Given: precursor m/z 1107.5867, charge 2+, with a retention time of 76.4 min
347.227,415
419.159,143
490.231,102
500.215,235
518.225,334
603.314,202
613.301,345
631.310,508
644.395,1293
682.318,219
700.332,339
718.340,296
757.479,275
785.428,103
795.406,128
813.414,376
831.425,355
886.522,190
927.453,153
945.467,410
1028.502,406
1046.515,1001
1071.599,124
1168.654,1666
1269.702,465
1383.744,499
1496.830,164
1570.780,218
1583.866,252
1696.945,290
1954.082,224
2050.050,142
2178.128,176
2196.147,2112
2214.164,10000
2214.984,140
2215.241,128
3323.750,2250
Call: MEGTVLSLNTPGQELPTVTVK [99%]
Molecular formula: C96H164N24O33S | Monoisotopic mass: 2213.1613 Da | Share of listed intensity explained: 80% | Protein: Sex hormone-binding globulin (shbg, Q2WFI5) | Protein positions: 260-280 | Residues whose order the peaks leave open: M1-E2, G3-T4, G12-Q13, P16-V18, T19-K21
Annotated peaks:
y3: 347.227
b4: 419.159
a5: 490.231
b5-H2O: 500.215
b5: 518.225
a6: 603.314
b6-H2O: 613.301
b6: 631.310
y6: 644.395
b7-H2O: 700.332
b7: 718.340
y7: 757.479
b8-H2O: 813.414
b8: 831.425
y8: 886.522
b9-H2O: 927.453
b9: 945.467
b10-H2O: 1028.502
b10: 1046.515
y10: 1071.599
y11: 1168.654
y12: 1269.702
y13: 1383.744
y14: 1496.830
b15: 1570.780
y15: 1583.866
y16: 1696.945
y19: 1954.082
b20-H2O: 2050.050
precursor: 2214.164

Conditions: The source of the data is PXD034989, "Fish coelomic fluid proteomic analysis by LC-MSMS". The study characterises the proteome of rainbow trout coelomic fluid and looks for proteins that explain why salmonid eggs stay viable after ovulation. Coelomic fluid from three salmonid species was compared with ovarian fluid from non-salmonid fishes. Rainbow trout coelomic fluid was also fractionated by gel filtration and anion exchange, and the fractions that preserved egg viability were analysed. The protease here was trypsin. Instrument for these spectra: timsTOF Pro.